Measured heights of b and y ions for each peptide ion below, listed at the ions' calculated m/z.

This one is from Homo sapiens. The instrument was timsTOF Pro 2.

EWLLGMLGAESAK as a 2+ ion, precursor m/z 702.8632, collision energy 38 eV
  peak 305.18 342 <y3>
  peak 316.13 399 <b2>
  peak 429.21 329 <b3>
  peak 434.22 419 <y4>
  peak 505.26 219 <y5>
  peak 542.30 229 <b4>
  peak 562.28 204 <y6>
  peak 599.32 277 <b5>
  peak 675.37 327 <y7>
  peak 806.41 267 <y8>
  peak 863.43 344 <y9>
  peak 976.51 1000 <y10>
  peak 1089.60 342 <y11>

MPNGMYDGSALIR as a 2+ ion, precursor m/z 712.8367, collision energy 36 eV
  peak 400.16 633 <b4>
  peak 401.29 728 <y3>
  peak 472.32 805 <y4>
  peak 531.21 314 <b5>
  peak 559.36 509 <y5>
  peak 616.38 1000 <y6>
  peak 694.27 367 <b6>
  peak 731.40 461 <y7>
  peak 809.30 728 <b7>
  peak 894.47 604 <y8>
  peak 1024.39 373 <b10>
  peak 1025.51 793 <y9>
  peak 1082.53 882 <y10>
  peak 1137.47 59 <b11>
  peak 1196.57 325 <y11>
  peak 1293.63 201 <y12>

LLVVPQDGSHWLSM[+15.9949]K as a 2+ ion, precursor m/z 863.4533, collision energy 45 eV
  peak 227.18 718 <b2>
  peak 294.15 669 <y2>
  peak 326.24 1000 <b3>
  peak 425.31 535 <b4>
  peak 817.40 416 <y6>
  peak 909.50 549 <b9>
  peak 1301.59 387 <y11>
  peak 1400.66 423 <y12>

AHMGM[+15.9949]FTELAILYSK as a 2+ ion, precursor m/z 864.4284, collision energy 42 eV
  peak 234.14 428 <y2>
  peak 340.14 1000 <b3>
  peak 397.17 903 <b4>
  peak 397.21 518 <y3>
  peak 510.29 385 <y4>
  peak 544.20 595 <b5>
  peak 623.38 557 <y5>
  peak 694.41 300 <y6>
  peak 807.50 272 <y7>
  peak 921.36 346 <b8>
  peak 1037.59 377 <y9>
  peak 1105.48 494 <b10>
  peak 1184.66 93 <y10>
  peak 1218.56 82 <b11>
  peak 1331.65 241 <b12>
  peak 1388.71 183 <y12>
  peak 1519.75 553 <y13>
  peak 1581.74 296 <b14>

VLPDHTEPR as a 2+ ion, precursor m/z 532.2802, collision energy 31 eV
  peak 272.17 392 <y2>
  peak 502.26 581 <y4>
  peak 639.32 392 <y5>
  peak 754.35 406 <y6>
  peak 851.40 1000 <y7>

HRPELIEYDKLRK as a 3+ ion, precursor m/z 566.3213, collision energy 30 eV
  peak 317.18 1000 <b5++>
  peak 544.39 976 <y4>
  peak 633.35 533 <b5>
  peak 659.42 927 <y5>
  peak 822.48 279 <y6>
  peak 875.47 685 <b7>
  peak 951.53 448 <y7>
  peak 1153.56 655 <b9>

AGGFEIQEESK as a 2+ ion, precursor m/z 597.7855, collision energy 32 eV
  peak 234.14 582 <y2>
  peak 462.20 624 <b5>
  peak 492.23 163 <y4>
  peak 620.29 1000 <y5>
  peak 733.37 730 <y6>
  peak 862.42 624 <y7>
  peak 1066.51 660 <y9>

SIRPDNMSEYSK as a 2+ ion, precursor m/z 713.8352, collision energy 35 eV
  peak 357.22 266 <b3>
  peak 397.21 1000 <y3>
  peak 569.30 352 <b5>
  peak 858.37 516 <y7>
  peak 901.42 312 <b8>
  peak 1030.46 891 <b9>
  peak 1070.45 914 <y9>
  peak 1193.53 734 <b10>
  peak 1280.56 188 <b11>